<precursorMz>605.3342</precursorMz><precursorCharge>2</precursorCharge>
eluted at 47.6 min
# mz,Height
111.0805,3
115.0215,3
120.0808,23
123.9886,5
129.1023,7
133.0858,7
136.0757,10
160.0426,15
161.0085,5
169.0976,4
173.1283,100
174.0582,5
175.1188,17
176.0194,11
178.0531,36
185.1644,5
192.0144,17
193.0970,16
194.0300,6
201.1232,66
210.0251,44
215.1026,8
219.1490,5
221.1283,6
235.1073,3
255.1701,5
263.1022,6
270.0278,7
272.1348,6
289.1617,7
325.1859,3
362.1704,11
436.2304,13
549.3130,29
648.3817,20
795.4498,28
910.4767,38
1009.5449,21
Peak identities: 175.1188 is y(1); 289.1617 is y(2); 436.2304 is y(3); 549.3130 is y(4); 648.3817 is y(5); 795.4498 is y(6); 910.4767 is y(7); 1009.5449 is y(8); 201.1232 is b(2); 272.1348 is y(2)-NH3; 173.1283 is a(2); 215.1026 is internal VD; 235.1073 is internal DF-CO; 263.1022 is internal DF; 362.1704 is internal VDF; 120.0808 is immonium F
Call: SLVDFVLFNR
Probability: 99%
Elemental formula: C57H88N14O15; Precursor mass error: -1.2 ppm; Bond coverage: 8 of 9; Neutral mass: 1208.654 Da

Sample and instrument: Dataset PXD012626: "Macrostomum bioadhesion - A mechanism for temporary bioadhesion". The sample was sourced from Macrostomum lignano. The enzyme used for digestion was trypsin. MS instrument: Q Exactive | fragmentation: HCD.